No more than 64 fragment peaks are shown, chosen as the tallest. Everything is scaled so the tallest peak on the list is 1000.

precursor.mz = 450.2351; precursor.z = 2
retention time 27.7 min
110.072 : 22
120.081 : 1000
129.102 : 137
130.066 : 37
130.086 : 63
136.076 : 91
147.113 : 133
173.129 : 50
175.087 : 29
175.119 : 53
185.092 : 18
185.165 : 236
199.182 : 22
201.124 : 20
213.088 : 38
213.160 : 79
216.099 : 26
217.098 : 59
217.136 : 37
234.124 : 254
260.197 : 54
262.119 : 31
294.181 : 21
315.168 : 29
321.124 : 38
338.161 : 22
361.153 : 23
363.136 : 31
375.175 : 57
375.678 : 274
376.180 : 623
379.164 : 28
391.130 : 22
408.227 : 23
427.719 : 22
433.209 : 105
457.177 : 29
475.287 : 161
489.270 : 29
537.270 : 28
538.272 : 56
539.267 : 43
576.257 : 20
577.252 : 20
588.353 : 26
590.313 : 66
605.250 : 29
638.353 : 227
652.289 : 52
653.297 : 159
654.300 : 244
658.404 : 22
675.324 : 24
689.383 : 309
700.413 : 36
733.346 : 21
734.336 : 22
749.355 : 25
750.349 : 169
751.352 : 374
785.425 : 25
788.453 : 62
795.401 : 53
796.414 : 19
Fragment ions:
* 147.113 = y1
* 260.197 = y2
* 475.287 = y4
* 638.353 = y5
* 785.425 = y6
* 262.119 = b2
* 129.102 = y1-H2O
* 130.086 = y1-NH3
* 234.124 = a2
* 361.153 = internal YSQ-H2O
* 379.164 = internal YSQ
* 120.081 = imm(F)
* 136.076 = imm(Y)
Best hit: NFYSQLK
Match probability: 99%
Mods: none | Chemical formula: C42H62N10O12 | Bond coverage: 5 of 6 | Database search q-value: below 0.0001 | Protein's organism: Mus musculus | Precursor neutral mass: 898.456 Da | Order taken from the database: S4-Q5

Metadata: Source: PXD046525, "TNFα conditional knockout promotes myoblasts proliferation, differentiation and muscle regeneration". The analysed material came from Mus musculus. Experimental condition: material: primary myoblasts; genotype: floxed control (Tnf flox); time: 2 days differentiation; extract: nuclear protein fraction. Peptides were produced with trypsin as the protease. Acquisition details: instrument Orbitrap Exploris 480, fragmentation HCD.